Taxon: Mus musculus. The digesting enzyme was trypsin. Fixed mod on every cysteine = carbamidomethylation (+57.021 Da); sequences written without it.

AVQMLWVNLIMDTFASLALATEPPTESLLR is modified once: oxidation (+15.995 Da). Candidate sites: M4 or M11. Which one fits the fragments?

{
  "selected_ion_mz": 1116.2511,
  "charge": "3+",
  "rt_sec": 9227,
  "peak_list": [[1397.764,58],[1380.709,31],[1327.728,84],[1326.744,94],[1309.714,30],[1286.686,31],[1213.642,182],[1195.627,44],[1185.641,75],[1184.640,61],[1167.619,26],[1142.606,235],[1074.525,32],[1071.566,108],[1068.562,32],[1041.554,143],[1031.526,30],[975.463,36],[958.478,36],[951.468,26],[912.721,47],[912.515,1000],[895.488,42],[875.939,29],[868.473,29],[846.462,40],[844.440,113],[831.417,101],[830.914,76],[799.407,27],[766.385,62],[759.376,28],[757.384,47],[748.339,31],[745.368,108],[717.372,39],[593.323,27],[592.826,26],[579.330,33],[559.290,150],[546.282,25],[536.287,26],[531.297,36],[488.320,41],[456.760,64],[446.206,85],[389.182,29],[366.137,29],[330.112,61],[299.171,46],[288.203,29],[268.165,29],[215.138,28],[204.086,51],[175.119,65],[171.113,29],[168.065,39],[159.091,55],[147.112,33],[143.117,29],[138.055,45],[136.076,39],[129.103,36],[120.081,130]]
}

The peptide is AVQM[+15.9949]LWVNLIMDTFASLALATEPPTESLLR; the site is M4. Modification at M4 explains b5 at 559.290, b6 at 745.368 and b7 at 844.440; modification at M11 does not.

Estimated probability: 0.99
Identified fragments: y1 175.119, y2 288.203, y4 488.320, y8 912.515, y8²⁺ 456.760, y9 1041.554, y10 1142.606, y11 1213.642, y13 1397.764, b2 171.113, b3 299.171, b4 446.206, b5 559.290, b6 745.368, b7 844.440, b8 958.478, b9 1071.566, b10 1184.640, y8-NH3 895.488, y11-H2O 1195.627, y12-NH3 1309.714, b10-NH3 1167.619, a2 143.117, a5 531.297, a6 717.372, internal QM[+15.9949]L 389.182, imm. F 120.081, imm. W 159.091, b10+i 1185.641